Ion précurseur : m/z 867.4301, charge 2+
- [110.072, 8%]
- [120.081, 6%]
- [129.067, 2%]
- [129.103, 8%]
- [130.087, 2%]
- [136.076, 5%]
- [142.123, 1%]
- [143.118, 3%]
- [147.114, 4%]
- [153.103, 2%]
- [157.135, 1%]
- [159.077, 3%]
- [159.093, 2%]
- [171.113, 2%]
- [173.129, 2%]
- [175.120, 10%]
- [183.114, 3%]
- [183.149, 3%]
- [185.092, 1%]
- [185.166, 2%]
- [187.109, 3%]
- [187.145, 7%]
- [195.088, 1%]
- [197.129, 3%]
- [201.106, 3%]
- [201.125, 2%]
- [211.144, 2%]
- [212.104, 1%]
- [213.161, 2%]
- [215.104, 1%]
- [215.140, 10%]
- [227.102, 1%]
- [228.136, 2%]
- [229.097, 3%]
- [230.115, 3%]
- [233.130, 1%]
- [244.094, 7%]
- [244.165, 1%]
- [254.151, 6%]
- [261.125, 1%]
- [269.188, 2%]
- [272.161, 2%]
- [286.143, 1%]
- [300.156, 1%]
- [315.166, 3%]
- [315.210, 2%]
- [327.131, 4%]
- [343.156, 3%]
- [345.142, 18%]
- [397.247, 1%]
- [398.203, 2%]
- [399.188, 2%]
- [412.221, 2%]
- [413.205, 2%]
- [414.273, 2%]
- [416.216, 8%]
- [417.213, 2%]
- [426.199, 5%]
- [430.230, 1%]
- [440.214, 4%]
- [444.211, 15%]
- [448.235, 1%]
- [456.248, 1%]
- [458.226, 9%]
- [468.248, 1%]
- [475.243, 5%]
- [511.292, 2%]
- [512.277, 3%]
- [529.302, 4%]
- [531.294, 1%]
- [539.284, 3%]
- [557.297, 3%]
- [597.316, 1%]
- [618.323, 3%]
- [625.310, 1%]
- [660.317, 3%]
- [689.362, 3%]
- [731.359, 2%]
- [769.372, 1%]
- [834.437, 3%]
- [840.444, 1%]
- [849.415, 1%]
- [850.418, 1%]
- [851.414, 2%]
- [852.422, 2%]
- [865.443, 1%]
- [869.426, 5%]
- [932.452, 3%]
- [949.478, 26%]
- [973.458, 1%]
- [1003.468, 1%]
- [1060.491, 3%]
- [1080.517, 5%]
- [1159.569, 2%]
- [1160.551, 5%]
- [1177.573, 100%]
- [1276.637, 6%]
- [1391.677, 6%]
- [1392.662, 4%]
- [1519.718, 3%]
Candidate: ITGADVPMP[Oxidation]YAANLER
Match probability: 90%
Other possibilities: ITGADVPM[Oxidation]PYAANLER [5%]
The fragments leave the site open.
Molecular formula: C75H120N20O25S
Monoisotopic mass: 1732.8454 Da
Mass error: +0.1 ppm
Intensity explained: 61%
Bond coverage: 9 of 15
What each peak is, taking the likeliest candidate: 129.067 -> GA internal | 136.076 -> imm. Y | 159.077 -> TG internal | 175.120 -> y1+ | 187.109 -> DV-CO internal | 187.145 -> a2+ | 197.129 -> b2-H2O+ | 212.104 -> TGA-H2O internal | 215.104 -> DV internal | 215.140 -> b2+ | 228.136 -> NL internal | 230.115 -> TGA internal | 244.094 -> GAD internal | 244.165 -> a3+ | 254.151 -> b3-H2O+ | 272.161 -> b3+ | 286.143 -> ADV internal | 345.142 -> TGAD internal | 430.230 -> a5+ | 440.214 -> b5-H2O+ | 458.226 -> b5+ | 475.243 -> y8++ | 529.302 -> a6+ | 531.294 -> y4+ | 539.284 -> b6-H2O+ | 557.297 -> b6+ | 932.452 -> y8-NH3+ | 949.478 -> y8+ | 1080.517 -> y9+ | 1159.569 -> y10-H2O+ | 1160.551 -> y10-NH3+ | 1177.573 -> y10+ | 1276.637 -> y11+ | 1391.677 -> y12+ | 1519.718 -> y14+
Likely also present: IADFDLSNQAPDMAAR (2+, m/z 867.91): 300.156 -> b3+ | 448.235 -> y4+ | 660.317 -> y6+ | 973.458 -> y9+ | 1060.491 -> y10+

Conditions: Enzyme: trypsin. The fragmentation method was HCD.